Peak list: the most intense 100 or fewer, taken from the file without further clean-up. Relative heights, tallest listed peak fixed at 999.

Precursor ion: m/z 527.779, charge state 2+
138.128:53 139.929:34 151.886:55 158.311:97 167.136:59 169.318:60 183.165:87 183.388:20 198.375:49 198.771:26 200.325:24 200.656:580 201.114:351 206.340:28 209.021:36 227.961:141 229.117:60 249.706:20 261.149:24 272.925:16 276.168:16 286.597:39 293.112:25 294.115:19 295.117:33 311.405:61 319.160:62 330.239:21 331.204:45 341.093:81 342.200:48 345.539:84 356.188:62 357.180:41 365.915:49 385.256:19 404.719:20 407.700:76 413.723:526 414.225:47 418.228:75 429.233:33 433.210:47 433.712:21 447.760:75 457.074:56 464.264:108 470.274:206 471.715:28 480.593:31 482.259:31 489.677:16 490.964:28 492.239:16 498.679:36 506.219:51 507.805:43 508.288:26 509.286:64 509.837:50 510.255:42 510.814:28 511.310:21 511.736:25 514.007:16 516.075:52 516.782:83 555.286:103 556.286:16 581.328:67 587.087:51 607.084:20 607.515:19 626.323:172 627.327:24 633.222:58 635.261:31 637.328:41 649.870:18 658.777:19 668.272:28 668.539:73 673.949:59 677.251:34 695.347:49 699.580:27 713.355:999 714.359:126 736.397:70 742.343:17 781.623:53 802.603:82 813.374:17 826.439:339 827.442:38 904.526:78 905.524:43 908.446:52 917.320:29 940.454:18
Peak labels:
y(3) +GDK	319.160
y(4) +V	418.228
y(5) +H	555.286
y(6) +A	626.323
y(7) +S	713.355
y(7) 2+	357.180
y(8) +I	826.439
y(8) 2+	413.723
b(2) +DL	229.117
b(3) +I	342.200
b(4) +S	429.233
b(6) +AH	637.328
b(7) +V	736.397
b(9) +GD	908.446
y(7)-H2O	695.347
y(8)-H2O 2+	404.719
b(5)-H2O	482.259
y(8) 2+ iso1	414.225
y(5) iso1	556.286
y(6) iso1	627.327
y(7) iso1	714.359
y(8) iso1	827.442
Proposed sequence: DLISAHVGDK, probability 99%
Molecular formula: C45H75N13O16
Calculated mass: 1053.5455 Da
Share of listed intensity explained: 40%
Order not fixed by the main ion series: D1-L2, G8-D9

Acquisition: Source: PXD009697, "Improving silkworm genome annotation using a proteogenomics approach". Sample from Bombyx mori. Proteins were proteolysed with trypsin. Source instrument: LTQ Orbitrap.